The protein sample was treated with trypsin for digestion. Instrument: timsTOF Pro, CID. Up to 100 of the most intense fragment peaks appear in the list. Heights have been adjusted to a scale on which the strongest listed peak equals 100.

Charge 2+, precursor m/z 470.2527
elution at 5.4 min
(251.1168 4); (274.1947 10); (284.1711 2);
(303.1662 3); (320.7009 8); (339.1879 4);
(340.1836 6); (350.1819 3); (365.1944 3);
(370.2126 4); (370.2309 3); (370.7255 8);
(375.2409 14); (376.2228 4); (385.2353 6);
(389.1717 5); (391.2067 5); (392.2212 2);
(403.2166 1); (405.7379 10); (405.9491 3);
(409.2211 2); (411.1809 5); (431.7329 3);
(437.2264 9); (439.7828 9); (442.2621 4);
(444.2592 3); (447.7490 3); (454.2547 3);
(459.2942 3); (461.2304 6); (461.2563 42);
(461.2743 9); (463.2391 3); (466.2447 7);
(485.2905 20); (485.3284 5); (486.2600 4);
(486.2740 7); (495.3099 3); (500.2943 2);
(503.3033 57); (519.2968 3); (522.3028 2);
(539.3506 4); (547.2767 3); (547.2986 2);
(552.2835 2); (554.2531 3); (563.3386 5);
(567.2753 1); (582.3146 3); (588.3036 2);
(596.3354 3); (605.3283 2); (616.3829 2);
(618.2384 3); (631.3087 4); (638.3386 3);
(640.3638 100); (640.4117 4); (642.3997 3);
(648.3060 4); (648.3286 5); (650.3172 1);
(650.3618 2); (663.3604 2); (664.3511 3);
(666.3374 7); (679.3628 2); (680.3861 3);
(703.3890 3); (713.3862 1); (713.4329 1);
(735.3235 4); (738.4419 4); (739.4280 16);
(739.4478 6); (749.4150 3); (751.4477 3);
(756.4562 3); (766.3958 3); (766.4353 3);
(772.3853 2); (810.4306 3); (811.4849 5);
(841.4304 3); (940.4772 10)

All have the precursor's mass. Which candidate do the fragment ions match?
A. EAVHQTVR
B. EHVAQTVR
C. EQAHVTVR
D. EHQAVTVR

A, EAVHQTVR. Matched b and y ions stand at 6 for A, 3 for B, 2 for C and 2 for D.

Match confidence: 99%
Marked peaks: y2 = 274.1947; y3 = 375.2409; y4 = 503.3033; y5 = 640.3638; y6 = 739.4280; y6++ = 370.2126; y7++ = 405.7379; b4 = 437.2264; b6 = 666.3374; y4-H2O = 485.2905; y4-NH3 = 486.2740; b5-H2O = 547.2767; b6-H2O = 648.3060; a6 = 638.3386; parent-H2O++ = 461.2563; int(VHQT) = 466.2447